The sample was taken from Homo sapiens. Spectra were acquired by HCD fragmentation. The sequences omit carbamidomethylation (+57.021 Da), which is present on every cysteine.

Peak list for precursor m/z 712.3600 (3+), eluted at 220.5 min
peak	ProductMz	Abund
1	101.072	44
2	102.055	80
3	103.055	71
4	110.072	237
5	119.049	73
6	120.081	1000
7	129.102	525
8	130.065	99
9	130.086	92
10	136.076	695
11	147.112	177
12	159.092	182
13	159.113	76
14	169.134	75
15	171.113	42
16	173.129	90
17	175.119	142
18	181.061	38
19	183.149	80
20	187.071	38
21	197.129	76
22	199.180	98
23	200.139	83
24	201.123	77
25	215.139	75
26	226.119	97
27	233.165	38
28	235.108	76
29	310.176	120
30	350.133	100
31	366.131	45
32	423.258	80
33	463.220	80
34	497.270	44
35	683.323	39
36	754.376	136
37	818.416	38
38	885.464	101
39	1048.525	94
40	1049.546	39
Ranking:
1) KN(+0.98)GPVEGAFSVYSDFLLYK: probable
PTMs: deamidation on N2
Explained intensity: 70%
Backbone bonds with an ion: 8 of 18
Protein match: Cathepsin B (CTSB, P07858)
Residues: 245-263
Taxon: Homo sapiens
Observed mass: 2134.058 Da
Peak assignments: imm E 102.055, imm F 120.081, y_1-H2O 129.102, y_1-NH3 130.086, imm Y 136.076, y_1 147.112, int(PV-CO) 169.134, int(EG) 187.071, int(PV) 197.129, b_2-H2O 226.119, int(FS) 235.108, y_2 310.176, int(SDF) 350.133, int(YSD) 366.131, y_3 423.258, int(SDFL) 463.220, b_5 497.270, b_7 683.323, b_8 754.376, y_7 885.464, y_8 1048.525